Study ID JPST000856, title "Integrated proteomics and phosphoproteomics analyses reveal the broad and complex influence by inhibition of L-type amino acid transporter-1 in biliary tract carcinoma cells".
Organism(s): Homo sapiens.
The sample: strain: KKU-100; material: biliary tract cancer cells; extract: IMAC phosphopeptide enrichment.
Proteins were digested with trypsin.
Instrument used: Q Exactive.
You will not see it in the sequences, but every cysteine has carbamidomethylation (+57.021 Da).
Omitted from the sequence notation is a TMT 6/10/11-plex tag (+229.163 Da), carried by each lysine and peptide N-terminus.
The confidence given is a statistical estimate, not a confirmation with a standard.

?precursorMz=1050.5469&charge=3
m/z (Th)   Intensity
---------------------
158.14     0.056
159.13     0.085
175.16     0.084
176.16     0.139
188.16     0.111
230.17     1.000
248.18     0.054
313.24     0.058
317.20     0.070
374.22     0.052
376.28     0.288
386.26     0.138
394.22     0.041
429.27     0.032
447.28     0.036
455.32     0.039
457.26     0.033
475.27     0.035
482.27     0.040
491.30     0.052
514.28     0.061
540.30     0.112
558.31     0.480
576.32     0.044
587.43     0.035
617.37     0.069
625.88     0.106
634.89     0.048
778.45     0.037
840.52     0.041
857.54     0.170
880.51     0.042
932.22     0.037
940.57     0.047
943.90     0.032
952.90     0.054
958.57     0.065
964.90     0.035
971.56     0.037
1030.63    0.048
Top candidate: SGTTPKPVINS[Phospho]T[Phospho]PGRT[Phospho]PLRDK
ID confidence: 85%
Elemental formula: C119[13C]12H227N33[15N]3O46P3
Precursor mass error: +4.2 ppm
Explained intensity: 64%
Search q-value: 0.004
Protein: Cell division cycle 5-like protein (CDC5L, Q99459)
Peaks accounted for:
376.28 → y1
491.30 → y2
857.54 → y5
429.27 → y5^2+
317.20 → b1
374.22 → b2
475.27 → b3
576.32 → b4
1030.63 → b6
840.52 → y5-17
940.57 → y6-98
625.88 → y9-98^2+
457.26 → b3-18
558.31 → b4-18
447.28 → a3
482.27 → int(PLRD)
230.17 → intact tag